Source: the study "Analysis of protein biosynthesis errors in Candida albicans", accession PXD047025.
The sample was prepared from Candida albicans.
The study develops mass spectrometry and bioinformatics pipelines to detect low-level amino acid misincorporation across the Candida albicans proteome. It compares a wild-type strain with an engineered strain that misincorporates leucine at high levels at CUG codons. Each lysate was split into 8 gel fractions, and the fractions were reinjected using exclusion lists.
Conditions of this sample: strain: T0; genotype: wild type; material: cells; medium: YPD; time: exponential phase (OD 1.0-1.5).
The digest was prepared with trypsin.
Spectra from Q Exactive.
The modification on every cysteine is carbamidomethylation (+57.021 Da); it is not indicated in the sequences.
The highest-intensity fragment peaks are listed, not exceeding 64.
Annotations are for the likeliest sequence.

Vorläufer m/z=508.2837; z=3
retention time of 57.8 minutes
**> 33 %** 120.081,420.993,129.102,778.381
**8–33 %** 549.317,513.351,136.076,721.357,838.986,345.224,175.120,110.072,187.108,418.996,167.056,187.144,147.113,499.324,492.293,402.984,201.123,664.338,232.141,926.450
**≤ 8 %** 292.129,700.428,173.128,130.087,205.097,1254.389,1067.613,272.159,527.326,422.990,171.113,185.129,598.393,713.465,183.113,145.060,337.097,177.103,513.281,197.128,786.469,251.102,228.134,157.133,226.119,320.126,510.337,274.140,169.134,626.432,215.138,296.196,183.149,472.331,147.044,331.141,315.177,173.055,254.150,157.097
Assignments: 120.081: Imm-F; 778.381: y8; 549.317: y5; 721.357: y7; 345.224: y3; 175.120: y1; 499.324: b5; 492.293: y4; 664.338: y6; 232.141: y2; 272.159: internal SIA; 598.393: b6; 320.126: internal N[Deamidated]GF; 254.150: internal SIA-H2O
Candidate: VKSIAVFGGN[Deamidated]GFLGR, probability 0.98
Precursor mass error: -0.7 ppm; Share of listed intensity explained: 38%; Backbone bonds with an ion: 10 of 14; From protein: Ubiquinone biosynthesis protein (CAALFM_C700300WA, A0A1D8PQJ9); Location: 2-16